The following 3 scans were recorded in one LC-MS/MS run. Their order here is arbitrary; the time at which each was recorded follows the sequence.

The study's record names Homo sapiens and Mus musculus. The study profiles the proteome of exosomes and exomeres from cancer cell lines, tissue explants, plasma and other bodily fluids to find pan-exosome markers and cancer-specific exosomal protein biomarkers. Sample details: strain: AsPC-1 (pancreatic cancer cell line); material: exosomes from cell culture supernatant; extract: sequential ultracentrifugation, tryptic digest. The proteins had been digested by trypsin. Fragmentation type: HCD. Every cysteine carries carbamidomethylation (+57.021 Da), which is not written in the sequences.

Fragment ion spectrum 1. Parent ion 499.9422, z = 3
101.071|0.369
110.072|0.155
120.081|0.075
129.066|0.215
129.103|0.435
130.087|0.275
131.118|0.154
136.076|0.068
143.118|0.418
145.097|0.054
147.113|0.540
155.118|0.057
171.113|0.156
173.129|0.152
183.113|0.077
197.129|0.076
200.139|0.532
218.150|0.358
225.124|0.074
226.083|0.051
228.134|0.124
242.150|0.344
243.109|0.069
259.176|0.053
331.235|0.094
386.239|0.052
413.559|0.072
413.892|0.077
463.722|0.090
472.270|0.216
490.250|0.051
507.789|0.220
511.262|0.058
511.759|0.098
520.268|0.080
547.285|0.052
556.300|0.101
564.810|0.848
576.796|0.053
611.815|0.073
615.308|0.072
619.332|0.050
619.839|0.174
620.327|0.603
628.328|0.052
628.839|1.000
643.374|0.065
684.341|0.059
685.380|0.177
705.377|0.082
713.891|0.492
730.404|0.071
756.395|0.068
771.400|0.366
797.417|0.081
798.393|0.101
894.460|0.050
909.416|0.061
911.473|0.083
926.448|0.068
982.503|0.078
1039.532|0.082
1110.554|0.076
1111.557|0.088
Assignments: 101.07 -> a2 | 129.07 -> b2 | 129.10 -> y1-H2O | 130.09 -> y1-NH3 | 143.12 -> GL-CO internal | 147.11 -> y1 | 171.11 -> GL internal | 200.14 -> y2-H2O | 218.15 -> y2 | 228.13 -> NL internal | 242.15 -> b3 | 243.11 -> QN internal | 331.24 -> y3 | 472.27 -> y9(2+) | 507.79 -> y10(2+) | 556.30 -> y11-NH3(2+) | 564.81 -> y11(2+) | 619.84 -> y12-H2O(2+) | 620.33 -> y12-NH3(2+) | 628.84 -> y12(2+) | 643.37 -> y6 | 685.38 -> y13(2+) | 705.38 -> y14-NH3(2+) | 713.89 -> y14(2+) | 730.40 -> y7
Ranking:
1. AGLQNAGRSPTNLAK 0.99
Eluted at 24.8 min

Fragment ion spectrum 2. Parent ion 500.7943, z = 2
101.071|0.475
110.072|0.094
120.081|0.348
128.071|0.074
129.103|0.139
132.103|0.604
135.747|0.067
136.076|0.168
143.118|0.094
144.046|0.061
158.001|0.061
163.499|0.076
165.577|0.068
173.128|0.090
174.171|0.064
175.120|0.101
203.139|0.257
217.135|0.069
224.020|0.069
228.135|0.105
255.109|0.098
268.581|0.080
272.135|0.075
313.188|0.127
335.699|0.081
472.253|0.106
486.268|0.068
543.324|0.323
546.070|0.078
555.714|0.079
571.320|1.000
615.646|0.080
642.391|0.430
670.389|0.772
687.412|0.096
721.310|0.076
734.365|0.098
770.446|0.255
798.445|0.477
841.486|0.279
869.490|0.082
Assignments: 101.07 -> imm(Q) | 132.10 -> y1 | 203.14 -> y2 | 228.14 -> VQ internal | 255.11 -> b2-NH3 | 272.14 -> b2 | 313.19 -> y3-H2O | 335.70 -> b6(2+) | 472.25 -> b4 | 543.32 -> a5 | 571.32 -> b5 | 642.39 -> a6 | 670.39 -> b6 | 798.45 -> b7 | 841.49 -> a8 | 869.49 -> b8
Ranking:
1. DRISVVQAL 0.99
Eluted at 45.2 min

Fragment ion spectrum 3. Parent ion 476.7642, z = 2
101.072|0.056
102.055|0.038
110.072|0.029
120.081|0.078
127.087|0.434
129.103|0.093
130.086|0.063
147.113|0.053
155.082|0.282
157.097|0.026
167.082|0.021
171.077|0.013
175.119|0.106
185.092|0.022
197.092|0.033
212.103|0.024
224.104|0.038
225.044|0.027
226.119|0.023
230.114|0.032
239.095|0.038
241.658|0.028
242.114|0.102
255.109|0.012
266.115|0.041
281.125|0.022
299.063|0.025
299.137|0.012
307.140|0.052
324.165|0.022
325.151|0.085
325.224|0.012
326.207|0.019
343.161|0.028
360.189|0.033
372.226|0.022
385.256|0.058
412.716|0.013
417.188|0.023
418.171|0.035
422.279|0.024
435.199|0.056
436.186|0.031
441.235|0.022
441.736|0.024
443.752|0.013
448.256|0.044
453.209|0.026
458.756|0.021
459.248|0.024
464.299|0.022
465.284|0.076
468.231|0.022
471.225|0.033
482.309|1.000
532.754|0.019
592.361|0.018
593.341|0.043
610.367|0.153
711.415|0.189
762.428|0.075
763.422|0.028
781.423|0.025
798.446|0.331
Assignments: 101.07 -> imm(Q) | 127.09 -> a2 | 155.08 -> b2 | 157.10 -> PS-CO internal | 167.08 -> PS-H2O internal | 175.12 -> y1 | 185.09 -> PS internal | 212.10 -> TQ-H2O internal | 224.10 -> b3-H2O | 226.12 -> QP internal | 230.11 -> TQ internal | 241.66 -> y4(2+) | 242.11 -> b3 | 325.15 -> b4-H2O | 343.16 -> b4 | 385.26 -> y3 | 448.26 -> y8(2+) | 453.21 -> b5-H2O | 464.30 -> y4-H2O | 465.28 -> y4-NH3 | 471.23 -> b5 | 482.31 -> y4 | 593.34 -> y5-NH3 | 610.37 -> y5 | 711.42 -> y6 | 781.42 -> y7-NH3 | 798.45 -> y7
Ranking:
1. GPSTQPPLR 0.99
Eluted at 23.1 min